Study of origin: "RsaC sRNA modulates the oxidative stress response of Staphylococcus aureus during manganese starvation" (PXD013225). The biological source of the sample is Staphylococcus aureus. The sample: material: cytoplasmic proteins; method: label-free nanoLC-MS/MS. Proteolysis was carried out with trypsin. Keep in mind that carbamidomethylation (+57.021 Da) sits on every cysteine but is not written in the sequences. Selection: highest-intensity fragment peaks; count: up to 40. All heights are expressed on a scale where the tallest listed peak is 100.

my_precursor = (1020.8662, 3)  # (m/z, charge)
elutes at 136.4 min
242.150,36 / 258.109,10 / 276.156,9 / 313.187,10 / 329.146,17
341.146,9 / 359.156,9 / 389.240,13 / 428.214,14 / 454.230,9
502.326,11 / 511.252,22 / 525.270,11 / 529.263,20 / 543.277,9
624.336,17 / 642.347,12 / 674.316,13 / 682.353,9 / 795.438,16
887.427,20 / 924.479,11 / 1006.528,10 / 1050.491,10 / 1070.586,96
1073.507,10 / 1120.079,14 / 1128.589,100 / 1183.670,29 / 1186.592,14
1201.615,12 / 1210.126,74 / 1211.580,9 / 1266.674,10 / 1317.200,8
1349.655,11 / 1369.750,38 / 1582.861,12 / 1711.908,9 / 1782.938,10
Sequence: VAAADTIYPFTQAENVWLPNKNDIIEK
Assignment confidence: near certain, 99%
Also possible: none
PTMs: none | Formula: C140H214N34O43 | Cleavages seen: 16 of 26 | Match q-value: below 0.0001 | Measured neutral mass: 3059.577 Da | Residues whose order the peaks leave open: V1-A3, P9-F10, T11-Q12, N15-V16, P19-D23, E26-K27
Peak identities: y2 (276.156), y3 (389.240), y4 (502.326), y9 (1070.586), y10 (1183.670), y11 (1369.750), y13 (1582.861), y14 (1711.908), y15 (1782.938), y17++ (1006.528), y19++ (1128.589), y20++ (1210.126), y21++ (1266.674), b3 (242.150), b4 (313.187), b5 (428.214), b6 (529.263), b7 (642.347), y19-NH3++ (1120.079), y20-NH3++ (1201.615), b6-H2O (511.252), b7-H2O (624.336), internal AAD (258.109), internal QAE (329.146), internal AADT (359.156), internal PFTQAE (674.316), internal PNKNDI (682.353)